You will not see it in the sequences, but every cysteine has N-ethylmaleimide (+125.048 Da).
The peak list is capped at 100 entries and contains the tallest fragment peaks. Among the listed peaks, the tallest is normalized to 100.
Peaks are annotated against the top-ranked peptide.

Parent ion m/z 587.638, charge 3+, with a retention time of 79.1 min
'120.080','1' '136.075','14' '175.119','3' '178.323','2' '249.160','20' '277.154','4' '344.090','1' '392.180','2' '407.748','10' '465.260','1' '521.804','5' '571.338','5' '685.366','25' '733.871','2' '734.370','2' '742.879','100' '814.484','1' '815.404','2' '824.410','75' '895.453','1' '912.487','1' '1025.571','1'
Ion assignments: 175.119: y(1); 814.484: y(6); 407.748: y(6) 2+; 465.260: y(7) 2+; 521.804: y(8) 2+; 571.338: y(9) 2+; 685.366: y(10) 2+; 742.879: y(11) 2+; 824.410: y(12) 2+; 277.154: b(2); 392.180: b(3); 912.487: y(7)-NH3; 1025.571: y(8)-NH3; 733.871: y(11)-H2O 2+; 734.370: y(11)-NH3 2+; 815.404: y(12)-H2O 2+; 249.160: a(2); 344.090: internal-DC; 136.075: immonium Y
Match: IYDCVLDLEQLRR
Certainty: 0.99
Monoisotopic mass: 1759.8927 Da; Explained intensity: 98%; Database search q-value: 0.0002; Stretches of unproven order: L8-R12

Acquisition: Organisms in this study: Yarrowia lipolytica and Rhodotorula toruloides. Conditions of this sample: strain: IFO0880; material: cells; method: label-free data-dependent acquisition, Orbitrap Fusion Lumos. The digest was prepared with trypsin. These are HCD spectra.